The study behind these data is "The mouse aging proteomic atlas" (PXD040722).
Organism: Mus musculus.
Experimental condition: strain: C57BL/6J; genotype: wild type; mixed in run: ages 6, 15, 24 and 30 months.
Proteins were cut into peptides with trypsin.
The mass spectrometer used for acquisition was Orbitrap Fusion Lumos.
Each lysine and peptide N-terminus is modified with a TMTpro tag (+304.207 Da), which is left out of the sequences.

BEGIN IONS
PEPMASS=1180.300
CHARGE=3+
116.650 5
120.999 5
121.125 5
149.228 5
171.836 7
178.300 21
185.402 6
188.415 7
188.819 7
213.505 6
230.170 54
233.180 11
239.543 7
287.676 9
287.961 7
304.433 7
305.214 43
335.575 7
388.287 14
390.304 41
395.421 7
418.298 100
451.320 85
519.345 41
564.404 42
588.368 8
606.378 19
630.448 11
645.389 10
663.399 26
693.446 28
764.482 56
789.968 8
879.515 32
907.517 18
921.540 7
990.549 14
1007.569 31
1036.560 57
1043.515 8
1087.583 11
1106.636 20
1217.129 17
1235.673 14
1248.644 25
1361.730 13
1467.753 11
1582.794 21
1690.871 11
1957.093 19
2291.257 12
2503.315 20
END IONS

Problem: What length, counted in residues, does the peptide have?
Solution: The peptide has 23 residues.

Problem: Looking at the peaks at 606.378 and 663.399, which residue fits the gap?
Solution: The observed gap, 57.021, agrees with the residue mass of glycine (G), 57.021.

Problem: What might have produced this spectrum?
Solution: ITSGPFEPDLYKSEMEVQDAELK (firm)

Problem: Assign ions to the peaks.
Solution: 305.21 whole tag | 390.30 a1 | 418.30 b1 | 451.32 y1 | 519.35 b2 | 564.40 y2 | 588.37 b3-H2O | 606.38 b3 | 645.39 b4-H2O | 663.40 b4 | 693.45 y3 | 764.48 y4 | 879.52 y5 | 907.52 b6 | 921.54 int. PDLYK | 990.55 y6-NH3 | 1007.57 y6 | 1036.56 b7 | 1106.64 y7 | 1217.13 b16++ | 1235.67 y8 | 1248.64 b9 | 1361.73 b10 | 1582.79 y11 | 1957.09 b12 | 2291.26 y14 | 2503.32 y16

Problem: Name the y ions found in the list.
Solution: y1, y2, y3, y4, y5, y6, y7, y8, y11, y14 and y16.

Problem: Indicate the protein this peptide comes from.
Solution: Proliferation-associated protein 2G4 (Pa2g4, P50580), residues 333 to 355.

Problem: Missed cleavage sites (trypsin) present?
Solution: Yes, 1; the enzyme did not cut after K12.